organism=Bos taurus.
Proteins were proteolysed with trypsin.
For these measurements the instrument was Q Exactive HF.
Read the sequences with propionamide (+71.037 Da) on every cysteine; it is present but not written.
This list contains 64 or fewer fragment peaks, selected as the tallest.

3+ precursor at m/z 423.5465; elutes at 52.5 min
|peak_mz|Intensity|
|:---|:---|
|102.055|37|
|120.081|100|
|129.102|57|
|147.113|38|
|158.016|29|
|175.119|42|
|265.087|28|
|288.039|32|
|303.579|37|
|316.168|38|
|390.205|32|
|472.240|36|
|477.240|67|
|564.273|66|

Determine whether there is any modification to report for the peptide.
No, none.

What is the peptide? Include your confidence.
FPAFELSSSQR (almost certain, 99%)

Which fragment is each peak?
102.06  imm E
120.08  imm F
175.12  y1
316.17  b3
390.21  y3
477.24  y4
564.27  y5

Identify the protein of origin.
LanC-like protein 2 (LANCL2, A0AAF6DMH4), residues 434 to 444.

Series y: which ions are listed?
y1, y3, y4 and y5.

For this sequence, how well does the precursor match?
The calculated m/z comes out at 423.5472, for an error of -1.6 ppm.

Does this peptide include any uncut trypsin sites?
No, none.